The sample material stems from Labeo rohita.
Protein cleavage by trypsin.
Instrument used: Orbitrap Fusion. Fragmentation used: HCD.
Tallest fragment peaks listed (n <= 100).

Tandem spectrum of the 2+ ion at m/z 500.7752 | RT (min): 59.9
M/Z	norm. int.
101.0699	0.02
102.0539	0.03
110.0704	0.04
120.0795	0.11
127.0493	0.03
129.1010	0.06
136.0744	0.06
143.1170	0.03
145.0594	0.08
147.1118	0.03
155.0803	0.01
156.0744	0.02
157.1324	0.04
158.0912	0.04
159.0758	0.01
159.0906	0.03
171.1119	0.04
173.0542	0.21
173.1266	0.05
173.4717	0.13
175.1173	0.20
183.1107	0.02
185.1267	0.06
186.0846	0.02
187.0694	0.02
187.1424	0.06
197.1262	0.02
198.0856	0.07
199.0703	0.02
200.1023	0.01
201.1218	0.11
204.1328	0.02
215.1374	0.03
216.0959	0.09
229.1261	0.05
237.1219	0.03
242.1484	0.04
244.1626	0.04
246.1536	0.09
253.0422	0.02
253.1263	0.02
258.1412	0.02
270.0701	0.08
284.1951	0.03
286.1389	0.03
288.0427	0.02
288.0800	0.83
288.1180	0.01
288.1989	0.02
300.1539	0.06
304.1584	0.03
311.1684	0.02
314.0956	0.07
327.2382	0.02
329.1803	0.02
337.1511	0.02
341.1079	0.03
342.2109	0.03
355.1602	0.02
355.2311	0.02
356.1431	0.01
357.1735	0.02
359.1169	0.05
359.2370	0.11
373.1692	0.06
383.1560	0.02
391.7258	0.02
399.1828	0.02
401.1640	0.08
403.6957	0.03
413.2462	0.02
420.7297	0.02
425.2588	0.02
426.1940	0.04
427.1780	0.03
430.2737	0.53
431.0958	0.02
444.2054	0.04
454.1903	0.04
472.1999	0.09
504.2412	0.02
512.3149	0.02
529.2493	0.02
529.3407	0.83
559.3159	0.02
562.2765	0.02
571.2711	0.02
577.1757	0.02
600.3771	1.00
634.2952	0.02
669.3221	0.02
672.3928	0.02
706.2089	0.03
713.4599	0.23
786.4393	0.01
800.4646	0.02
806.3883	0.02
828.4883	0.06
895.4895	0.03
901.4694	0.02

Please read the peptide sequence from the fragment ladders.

Given a precursor m/z of 500.7752 and a charge of 2+, the neutral mass equals 999.536 Da.

The y ions, taken from the C-terminus, build up from water plus a proton (19.018):
y1 175.1173: +156.0995 = R
y2 246.1536: +71.0363 = A
y3 359.2370: +113.0834 = L/I
y4 430.2737: +71.0367 = A
y5 529.3407: +99.0670 = V
y6 600.3771: +71.0364 = A
y7 713.4599: +113.0828 = L/I
y8 828.4883: +115.0284 = D
Taking the last y ion from MH+ leaves 172.05 = perhaps D + G (order unknown)

From a start of one proton (1.007), the b ions read from the N-terminal end:
b2 173.0542: +172.0469 = perhaps D + G (order unknown)
b3 288.0800: +115.0258 = D
b4 401.1640: +113.0840 = L/I
b5 472.1999: +71.0359 = A
b6 571.2711: +99.0712 = V

From these steps alone: [gap 172.0469]DLAVALAR. Each L may be isoleucine.

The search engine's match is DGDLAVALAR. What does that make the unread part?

172.0469 Da is DG, whose residues add up to 172.048.
Peptide mass: 999.535 Da (calculated).

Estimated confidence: confident
Ions assigned:
143.1170: int AV-CO
145.0594: a2
157.1324: int LA-CO
158.0912: y1-NH3
171.1119: int AV
173.0542: b2
175.1173: y1
185.1267: int LA
229.1261: y2-NH3
242.1484: int AVA
246.1536: y2
270.0701: b3-H2O
284.1951: int LAV
286.1389: int GDL
288.0800: b3
300.1539: int DLA
342.2109: y3-NH3
355.2311: int LAVA
357.1735: int GDLA
359.2370: y3
373.1692: a4
383.1560: b4-H2O
401.1640: b4
413.2462: y4-NH3
430.2737: y4
444.2054: a5
454.1903: b5-H2O
472.1999: b5
512.3149: y5-NH3
529.3407: y5
571.2711: b6
600.3771: y6
713.4599: y7
828.4883: y8